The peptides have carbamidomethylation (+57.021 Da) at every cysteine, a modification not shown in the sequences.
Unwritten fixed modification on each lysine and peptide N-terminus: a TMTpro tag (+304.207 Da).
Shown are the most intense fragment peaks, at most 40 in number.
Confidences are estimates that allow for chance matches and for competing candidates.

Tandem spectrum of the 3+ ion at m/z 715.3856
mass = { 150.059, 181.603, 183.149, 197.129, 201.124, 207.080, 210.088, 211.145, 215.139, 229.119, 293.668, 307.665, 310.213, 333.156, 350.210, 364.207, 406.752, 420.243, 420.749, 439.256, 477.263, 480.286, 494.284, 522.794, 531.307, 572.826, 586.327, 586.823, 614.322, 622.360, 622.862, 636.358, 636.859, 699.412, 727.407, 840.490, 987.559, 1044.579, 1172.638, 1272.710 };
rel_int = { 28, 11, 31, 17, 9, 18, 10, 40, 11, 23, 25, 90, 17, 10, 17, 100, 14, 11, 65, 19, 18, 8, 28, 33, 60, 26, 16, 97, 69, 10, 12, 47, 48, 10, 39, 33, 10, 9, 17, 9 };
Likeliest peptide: DGHLLFGQVPLVEIDGM
Match confidence: 99%
Modifications: only the fixed ones
Chemical formula: C91[13C]7H155N21[15N]2O28S
Calculated monoisotopic mass: 2143.1308 Da
Precursor error: +1.9 ppm
Matched intensity: 82%
Bond coverage: 11 of 16
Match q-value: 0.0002
Protein: Glutathione S-transferase A4 (Gsta4, P24472)
Residues: 47-63
Measured neutral mass: 2143.135 Da
Peptide ends: one end was not made by the enzyme
Marked peaks: 150.06: y1 | 183.15: internal PL-CO | 197.13: internal VP | 201.12: internal VE-CO | 207.08: y2 | 211.15: internal PL | 229.12: internal VE | 307.67: b3++ | 310.21: internal VPL | 333.16: internal FGQ | 364.21: b4++ | 420.24: b1 | 420.75: b5++ | 439.26: internal PLVE | 477.26: b2 | 494.28: b6++ | 522.79: b7++ | 586.33: a3 | 586.82: b8++ | 614.32: b3 | 636.36: b9++ | 636.86: b9++ isotope | 699.41: a4 | 727.41: b4 | 840.49: b5 | 987.56: b6 | 1044.58: b7 | 1172.64: b8

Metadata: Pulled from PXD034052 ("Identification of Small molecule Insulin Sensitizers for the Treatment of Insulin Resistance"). The origin of the sample is Mus musculus. The proteins underwent trypsin digestion. Acquisition: HCD on Orbitrap Eclipse.